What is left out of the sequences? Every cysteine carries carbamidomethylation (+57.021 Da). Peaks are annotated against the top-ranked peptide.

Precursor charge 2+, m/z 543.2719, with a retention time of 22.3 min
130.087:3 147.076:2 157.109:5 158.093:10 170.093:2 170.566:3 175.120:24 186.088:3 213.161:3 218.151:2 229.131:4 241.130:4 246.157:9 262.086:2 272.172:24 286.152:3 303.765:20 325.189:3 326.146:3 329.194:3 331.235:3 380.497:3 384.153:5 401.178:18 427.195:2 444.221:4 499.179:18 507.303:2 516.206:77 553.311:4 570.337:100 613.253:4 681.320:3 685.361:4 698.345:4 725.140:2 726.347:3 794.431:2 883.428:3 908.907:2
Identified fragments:
  175.12 y1
  246.16 y2
  570.34 y5
  685.36 y6
  286.15 b2
  401.18 b3
  516.21 b4
  613.25 b5
  726.35 b6
  157.11 y1-H2O
  158.09 y1-NH3
  229.13 y2-NH3
  553.31 y5-NH3
  384.15 b3-NH3
  499.18 b4-NH3
  698.35 a6
  186.09 NA internal
  325.19 PLN internal
Candidates:
1. REDDPLNAR [very high, 99%]
Mods: none
Theoretical neutral mass: 1084.5261 Da
Precursor mass error: +2.9 ppm
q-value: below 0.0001

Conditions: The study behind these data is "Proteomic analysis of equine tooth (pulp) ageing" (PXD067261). The sample derives from Equus caballus. Recorded for this sample: material: dental pulp of cheek tooth; extract: guanidine hydrochloride extract. Cleavage enzyme: trypsin. Instrument = Q Exactive HF.